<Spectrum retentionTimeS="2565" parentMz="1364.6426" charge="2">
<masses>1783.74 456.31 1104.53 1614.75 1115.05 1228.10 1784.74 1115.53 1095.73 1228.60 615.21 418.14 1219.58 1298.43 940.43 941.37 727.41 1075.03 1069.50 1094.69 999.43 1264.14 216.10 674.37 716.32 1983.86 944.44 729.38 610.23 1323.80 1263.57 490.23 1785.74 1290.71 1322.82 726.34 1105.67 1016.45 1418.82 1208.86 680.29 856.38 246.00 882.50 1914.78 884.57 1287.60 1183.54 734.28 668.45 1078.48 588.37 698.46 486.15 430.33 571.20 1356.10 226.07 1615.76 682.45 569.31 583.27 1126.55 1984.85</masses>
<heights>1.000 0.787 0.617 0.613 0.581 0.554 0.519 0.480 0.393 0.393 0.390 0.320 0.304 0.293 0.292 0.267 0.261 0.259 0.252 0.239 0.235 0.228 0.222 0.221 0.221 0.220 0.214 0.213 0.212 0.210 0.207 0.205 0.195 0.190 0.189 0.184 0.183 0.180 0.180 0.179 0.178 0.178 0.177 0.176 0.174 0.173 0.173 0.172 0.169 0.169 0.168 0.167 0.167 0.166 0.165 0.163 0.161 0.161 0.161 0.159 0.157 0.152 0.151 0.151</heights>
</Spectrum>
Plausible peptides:
1) TTAPEPQMEEPVQADPFADLADEVK (99%)
PTMs: none
Molecular formula: C118H182N28O44S
Monoisotopic mass: 2727.2585 Da
Mass error: +4.4 ppm
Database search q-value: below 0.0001
Neutral mass: 2727.271 Da
Order not shown by the fragments: P4-E5, P6-M8, P11-V12, P16-D19, L20-A21, D22-K25
Marked peaks:
- y4, 490.23
- y6, 674.37
- y10, 1104.53
- y11, 1219.58
- y12, 1290.71
- y13, 1418.82
- y15, 1614.75
- y20^2, 1115.05
- y22^2, 1228.10
- y23^2, 1263.57
- b8, 856.38
- a6, 569.31
- a11, 1183.54
- y2 or a3, 246.00
- y10 iso1, 1105.67
- y15 iso1, 1615.76

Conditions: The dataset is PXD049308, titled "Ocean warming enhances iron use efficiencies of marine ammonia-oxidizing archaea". In terms of species, the sample is from Nitrosopumilus maritimus SCM1. The study asks how growth temperature and iron availability interact to shape iron requirements and iron use efficiency in the marine ammonia-oxidizing archaeon Nitrosopumilus maritimus SCM1. Cultures were grown at 23, 27 and 32 °C under low-iron (250 nM) and high-iron (1.25 µM) conditions, and whole-cell proteomes were compared. Sample details: strain: SCM1; material: whole cells; medium: trace metal clean medium with 1 mM ammonia. Enzymatic digestion was performed using trypsin. MS used: Orbitrap Fusion. Low-resolution MS/MS; allow 0.5 m/z on fragment masses.